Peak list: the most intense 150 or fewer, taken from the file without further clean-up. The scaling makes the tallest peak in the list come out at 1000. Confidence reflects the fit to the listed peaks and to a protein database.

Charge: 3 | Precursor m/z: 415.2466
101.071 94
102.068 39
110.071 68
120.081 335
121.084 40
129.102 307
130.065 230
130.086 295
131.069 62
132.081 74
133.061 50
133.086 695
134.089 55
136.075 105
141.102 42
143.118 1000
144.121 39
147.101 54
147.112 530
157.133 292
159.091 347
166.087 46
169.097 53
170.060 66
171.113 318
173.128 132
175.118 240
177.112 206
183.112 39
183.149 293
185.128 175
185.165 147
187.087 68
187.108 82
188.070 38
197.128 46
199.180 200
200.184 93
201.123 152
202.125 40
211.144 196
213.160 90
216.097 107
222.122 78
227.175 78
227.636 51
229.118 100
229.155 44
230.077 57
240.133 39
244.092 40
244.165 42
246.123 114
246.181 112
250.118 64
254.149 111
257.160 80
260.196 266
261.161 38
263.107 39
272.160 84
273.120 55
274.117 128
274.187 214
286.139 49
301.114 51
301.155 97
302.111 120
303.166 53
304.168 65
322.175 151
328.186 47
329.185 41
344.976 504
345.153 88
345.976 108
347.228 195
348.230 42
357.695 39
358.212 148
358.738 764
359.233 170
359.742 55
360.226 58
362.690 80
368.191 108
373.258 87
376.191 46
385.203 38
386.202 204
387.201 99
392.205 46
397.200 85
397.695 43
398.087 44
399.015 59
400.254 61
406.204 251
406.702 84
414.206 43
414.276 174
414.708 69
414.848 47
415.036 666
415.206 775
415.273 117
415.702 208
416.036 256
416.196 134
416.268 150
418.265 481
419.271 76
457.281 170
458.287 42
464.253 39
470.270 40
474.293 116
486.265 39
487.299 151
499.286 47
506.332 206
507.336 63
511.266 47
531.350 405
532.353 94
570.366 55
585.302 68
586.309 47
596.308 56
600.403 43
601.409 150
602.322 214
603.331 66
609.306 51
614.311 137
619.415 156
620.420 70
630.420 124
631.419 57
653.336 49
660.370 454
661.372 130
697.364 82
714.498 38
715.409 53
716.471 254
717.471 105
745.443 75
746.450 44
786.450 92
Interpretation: LGSQLDVLASIK, confident
Elemental formula: C55H98N14O18
Calculated monoisotopic mass: 1242.7184 Da
Precursor mass error: -0.3 ppm
Explained intensity: 27%
Bonds covered: 9 of 11
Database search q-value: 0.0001
Assigned peaks:
147.11 → y(1)
260.20 → y(2)
347.23 → y(3)
418.27 → y(4)
531.35 → y(5)
630.42 → y(6)
745.44 → y(7)
171.11 → b(2)
386.20 → b(4)
499.29 → b(5)
614.31 → b(6)
129.10 → y(1)-H2O
130.09 → y(1)-NH3
400.25 → y(4)-H2O
201.12 → y(4)-NH3²⁺
240.13 → b(3)-H2O
368.19 → b(4)-H2O
596.31 → b(6)-H2O
143.12 → a(2)
254.15 → int. LAS-H2O
272.16 → int. LAS
273.12 → int. GSQ
328.19 → int. LDV
101.07 → immonium Q
144.12 → a(2) iso1
348.23 → y(3) iso1
419.27 → y(4) iso1
532.35 → y(5) iso1
631.42 → y(6) iso1
746.45 → y(7) iso1

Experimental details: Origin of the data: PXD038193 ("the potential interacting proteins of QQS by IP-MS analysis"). The sample analysed here came from Arabidopsis thaliana. Sample conditions: material: anthers; time: flower stage 12-15; genotype: QQS overexpression (35S:QQS-GFP); extract: anti-GFP immunoprecipitation. Protease used: trypsin. Precursors were fragmented using HCD; instrument: LTQ.